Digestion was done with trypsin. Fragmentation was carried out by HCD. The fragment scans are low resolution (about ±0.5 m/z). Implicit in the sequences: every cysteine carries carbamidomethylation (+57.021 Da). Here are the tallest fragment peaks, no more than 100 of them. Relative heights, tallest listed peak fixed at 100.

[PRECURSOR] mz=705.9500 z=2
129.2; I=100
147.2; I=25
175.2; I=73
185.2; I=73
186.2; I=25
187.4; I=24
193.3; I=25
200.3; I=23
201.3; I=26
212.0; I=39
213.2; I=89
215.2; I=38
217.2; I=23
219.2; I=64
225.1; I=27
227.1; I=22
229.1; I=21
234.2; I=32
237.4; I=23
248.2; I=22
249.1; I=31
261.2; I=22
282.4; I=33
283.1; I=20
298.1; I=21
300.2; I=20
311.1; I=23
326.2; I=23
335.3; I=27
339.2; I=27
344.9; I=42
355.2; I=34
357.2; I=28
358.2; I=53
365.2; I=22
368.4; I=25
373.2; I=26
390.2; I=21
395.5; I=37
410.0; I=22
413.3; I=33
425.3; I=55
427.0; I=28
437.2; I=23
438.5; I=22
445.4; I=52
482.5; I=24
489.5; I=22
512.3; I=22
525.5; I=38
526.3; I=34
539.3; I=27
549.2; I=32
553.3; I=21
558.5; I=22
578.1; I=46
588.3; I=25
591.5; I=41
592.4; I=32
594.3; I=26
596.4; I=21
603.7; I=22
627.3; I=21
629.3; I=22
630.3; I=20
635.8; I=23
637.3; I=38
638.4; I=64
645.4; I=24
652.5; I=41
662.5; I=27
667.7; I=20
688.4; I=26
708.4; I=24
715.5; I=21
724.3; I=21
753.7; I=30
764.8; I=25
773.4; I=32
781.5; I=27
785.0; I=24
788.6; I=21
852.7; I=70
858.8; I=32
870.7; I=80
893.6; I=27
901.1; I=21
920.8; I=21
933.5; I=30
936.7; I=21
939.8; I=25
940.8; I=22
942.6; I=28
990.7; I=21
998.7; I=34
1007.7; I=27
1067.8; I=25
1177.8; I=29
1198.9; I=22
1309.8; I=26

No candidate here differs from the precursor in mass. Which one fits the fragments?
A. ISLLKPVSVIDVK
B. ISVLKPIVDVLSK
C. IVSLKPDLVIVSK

Selected: C, IVSLKPDLVIVSK. Matched b and y ion counts: 6 for A, 10 for B and 12 for C.

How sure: 0.99
Peak annotations:
129.2	y1-H2O
147.2	y1
185.2	a2
213.2	b2
217.2	y2-NH3
234.2	y2
300.2	b3
413.3	b4
638.4	b6
773.4	y7
870.7	y8
998.7	y9
1177.8	b11
1198.9	y11